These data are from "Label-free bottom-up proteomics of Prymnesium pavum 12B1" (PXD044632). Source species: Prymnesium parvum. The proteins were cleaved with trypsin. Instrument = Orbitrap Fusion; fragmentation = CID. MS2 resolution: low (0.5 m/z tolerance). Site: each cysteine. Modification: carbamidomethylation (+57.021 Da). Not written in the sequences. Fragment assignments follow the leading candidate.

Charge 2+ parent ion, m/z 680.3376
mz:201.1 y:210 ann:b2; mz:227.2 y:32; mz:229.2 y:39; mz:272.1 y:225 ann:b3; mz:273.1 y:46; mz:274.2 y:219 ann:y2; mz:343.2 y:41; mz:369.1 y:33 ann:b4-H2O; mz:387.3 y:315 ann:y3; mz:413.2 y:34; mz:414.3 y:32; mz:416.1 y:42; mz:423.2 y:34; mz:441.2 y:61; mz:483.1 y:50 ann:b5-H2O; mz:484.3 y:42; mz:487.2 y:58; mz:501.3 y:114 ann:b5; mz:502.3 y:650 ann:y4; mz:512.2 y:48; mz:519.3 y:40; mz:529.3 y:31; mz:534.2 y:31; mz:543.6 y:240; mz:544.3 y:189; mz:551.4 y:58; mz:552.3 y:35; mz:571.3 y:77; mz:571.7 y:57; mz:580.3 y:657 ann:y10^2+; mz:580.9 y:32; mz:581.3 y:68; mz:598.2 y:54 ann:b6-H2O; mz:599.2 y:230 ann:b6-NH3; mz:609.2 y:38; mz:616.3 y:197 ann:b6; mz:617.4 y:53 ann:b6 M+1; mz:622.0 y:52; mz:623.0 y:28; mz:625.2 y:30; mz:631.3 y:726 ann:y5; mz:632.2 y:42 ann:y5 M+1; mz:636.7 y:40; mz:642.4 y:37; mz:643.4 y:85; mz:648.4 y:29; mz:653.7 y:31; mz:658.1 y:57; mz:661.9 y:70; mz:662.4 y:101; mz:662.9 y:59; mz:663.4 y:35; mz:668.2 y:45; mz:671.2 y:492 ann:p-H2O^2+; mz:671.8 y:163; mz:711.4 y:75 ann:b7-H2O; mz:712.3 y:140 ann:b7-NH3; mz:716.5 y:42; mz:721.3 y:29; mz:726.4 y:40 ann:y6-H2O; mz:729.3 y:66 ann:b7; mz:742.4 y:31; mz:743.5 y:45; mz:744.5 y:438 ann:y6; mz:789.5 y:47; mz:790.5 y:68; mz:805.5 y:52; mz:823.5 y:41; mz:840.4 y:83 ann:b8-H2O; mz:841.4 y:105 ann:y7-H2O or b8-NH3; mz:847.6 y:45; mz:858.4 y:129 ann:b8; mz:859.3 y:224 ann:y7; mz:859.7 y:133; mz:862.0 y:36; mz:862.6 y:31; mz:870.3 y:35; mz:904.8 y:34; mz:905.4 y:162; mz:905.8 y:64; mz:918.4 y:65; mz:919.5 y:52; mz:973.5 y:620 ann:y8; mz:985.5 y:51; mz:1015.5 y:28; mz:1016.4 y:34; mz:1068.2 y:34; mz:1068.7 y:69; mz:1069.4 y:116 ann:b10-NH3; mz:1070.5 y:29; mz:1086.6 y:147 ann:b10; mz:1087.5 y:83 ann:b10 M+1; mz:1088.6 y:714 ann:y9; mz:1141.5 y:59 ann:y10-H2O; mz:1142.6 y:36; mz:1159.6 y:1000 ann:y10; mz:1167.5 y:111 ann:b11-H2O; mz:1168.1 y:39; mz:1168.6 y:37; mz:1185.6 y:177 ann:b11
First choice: SLADNDLEDLVR (firm)
Chemical formula: C56H94N16O23
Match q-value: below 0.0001
Source protein: Protein kinase domain-containing protein (AB1Y20_010448, A0AB34INQ3)
Taxon: Prymnesium parvum
Residues whose order the peaks leave open: S1-L2